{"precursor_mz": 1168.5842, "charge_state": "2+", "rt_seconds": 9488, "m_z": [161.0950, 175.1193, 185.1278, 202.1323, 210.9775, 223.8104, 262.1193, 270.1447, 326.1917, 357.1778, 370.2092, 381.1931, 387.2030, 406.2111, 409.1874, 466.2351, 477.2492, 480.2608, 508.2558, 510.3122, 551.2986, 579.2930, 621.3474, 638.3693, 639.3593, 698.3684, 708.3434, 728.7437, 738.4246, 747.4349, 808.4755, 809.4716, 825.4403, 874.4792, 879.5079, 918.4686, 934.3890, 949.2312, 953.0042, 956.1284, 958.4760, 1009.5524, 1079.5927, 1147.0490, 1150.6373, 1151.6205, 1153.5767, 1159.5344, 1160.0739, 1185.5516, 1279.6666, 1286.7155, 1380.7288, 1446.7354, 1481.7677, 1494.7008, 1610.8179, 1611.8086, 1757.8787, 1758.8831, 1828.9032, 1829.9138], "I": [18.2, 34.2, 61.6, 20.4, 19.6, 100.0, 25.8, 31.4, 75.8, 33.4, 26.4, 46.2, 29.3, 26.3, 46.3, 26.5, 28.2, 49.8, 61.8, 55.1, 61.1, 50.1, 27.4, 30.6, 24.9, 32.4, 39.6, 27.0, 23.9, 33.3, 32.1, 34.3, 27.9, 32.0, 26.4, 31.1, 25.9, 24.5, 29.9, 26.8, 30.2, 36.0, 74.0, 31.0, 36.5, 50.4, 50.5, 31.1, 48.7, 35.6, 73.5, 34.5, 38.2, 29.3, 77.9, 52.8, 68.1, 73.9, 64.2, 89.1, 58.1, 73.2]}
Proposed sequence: GFGFVAFETTEAAEAAVQALNGK(+8.01), 99%
Mass error: -1.6 ppm
Bonds covered: 15 of 22
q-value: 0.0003
Neutral mass: 2335.154 Da
Order not shown by the fragments: G1-G3, A13-E14, A16-V17, A19-L20, N21-K23
Interpreted peaks: y3 at 326.1917; y5 at 510.3122; y6 at 638.3693; y8 at 808.4755; y9 at 879.5079; y11 at 1079.5927; y12 at 1150.6373; y13 at 1279.6666; y14 at 1380.7288; y15 at 1481.7677; y16 at 1610.8179; y17 at 1757.8787; y18 at 1828.9032; b3 at 262.1193; b4 at 409.1874; b5 at 508.2558; b6 at 579.2930; y6-NH3 at 621.3474; b7-H2O at 708.3434; a4 at 381.1931; a5 at 480.2608; a6 at 551.2986; p-NH3^2 at 1160.0739; int. AAVQ at 370.2092; y16+i at 1611.8086; y17+i at 1758.8831; y18+i at 1829.9138

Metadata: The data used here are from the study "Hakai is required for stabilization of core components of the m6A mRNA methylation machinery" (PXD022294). Species sampled: Drosophila melanogaster. The sample: strain: S2R+; material: cells; silac mix: Hakai knockdown (heavy) vs lacZ control knockdown (light), forward. Digestion enzyme: trypsin. Spectra were acquired by HCD fragmentation; the instrument was Q Exactive Plus.